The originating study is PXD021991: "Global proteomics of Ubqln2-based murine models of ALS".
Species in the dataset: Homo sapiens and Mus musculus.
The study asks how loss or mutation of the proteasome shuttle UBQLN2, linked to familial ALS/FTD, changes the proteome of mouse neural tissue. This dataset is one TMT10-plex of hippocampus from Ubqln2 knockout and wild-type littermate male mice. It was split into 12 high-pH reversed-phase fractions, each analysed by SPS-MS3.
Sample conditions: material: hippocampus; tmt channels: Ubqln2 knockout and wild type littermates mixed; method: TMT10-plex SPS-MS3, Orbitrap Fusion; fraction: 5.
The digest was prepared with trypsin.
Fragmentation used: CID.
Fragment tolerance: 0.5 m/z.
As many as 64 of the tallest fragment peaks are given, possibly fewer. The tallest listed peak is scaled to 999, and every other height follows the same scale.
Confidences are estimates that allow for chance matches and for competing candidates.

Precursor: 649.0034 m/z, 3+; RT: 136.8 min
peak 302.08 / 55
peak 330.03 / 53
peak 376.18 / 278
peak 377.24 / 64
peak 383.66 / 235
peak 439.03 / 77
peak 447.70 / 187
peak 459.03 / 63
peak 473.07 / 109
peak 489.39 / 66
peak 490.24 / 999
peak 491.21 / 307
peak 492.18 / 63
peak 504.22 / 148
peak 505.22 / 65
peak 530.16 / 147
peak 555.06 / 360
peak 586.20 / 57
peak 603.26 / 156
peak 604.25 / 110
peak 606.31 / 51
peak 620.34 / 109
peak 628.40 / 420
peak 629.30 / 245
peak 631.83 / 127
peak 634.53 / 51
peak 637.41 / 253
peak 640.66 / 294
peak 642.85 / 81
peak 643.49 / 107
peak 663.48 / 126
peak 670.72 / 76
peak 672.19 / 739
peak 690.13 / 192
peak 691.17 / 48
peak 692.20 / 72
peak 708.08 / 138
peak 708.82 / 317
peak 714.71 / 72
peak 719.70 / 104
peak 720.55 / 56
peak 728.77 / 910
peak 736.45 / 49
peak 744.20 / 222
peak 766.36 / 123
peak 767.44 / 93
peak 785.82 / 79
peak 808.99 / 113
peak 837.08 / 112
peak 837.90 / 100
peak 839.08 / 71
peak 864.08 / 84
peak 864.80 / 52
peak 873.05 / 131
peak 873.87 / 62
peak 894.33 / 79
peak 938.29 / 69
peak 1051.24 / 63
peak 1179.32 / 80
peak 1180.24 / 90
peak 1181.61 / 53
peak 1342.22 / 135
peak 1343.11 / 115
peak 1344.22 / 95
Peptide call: SIEEAC[Carbamidomethyl]FTLQYLNK[TMT6plex]
P(correct): 99%
Lower-ranked matches: none close
PTMs: carbamidomethylation on C6 and a TMT 6/10/11-plex tag on K14; Calculated monoisotopic mass: 1943.9866 Da; Matched intensity: 64%; Backbone bonds with an ion: 12 of 13; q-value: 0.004; Residues the ladder does not order: S1-I2
Peak assignments:
mz,ion
376.18,y1
490.24,y2
603.26,y3
766.36,y4
383.66,y4(2+)
894.33,y5
447.70,y5(2+)
504.22,y6(2+)
555.06,y7(2+)
628.40,y8(2+)
708.82,y9(2+)
744.20,y10(2+)
873.05,y12(2+)
330.03,b3
459.03,b4
530.16,b5
690.13,b6
938.29,b8
1051.24,b9
1179.32,b10
728.77,b12(2+)
586.20,y3-17
864.08,y12-18(2+)
672.19,b11(2+) or b6-18
377.24,y1 13C
491.21,y2 13C
691.17,b6 13C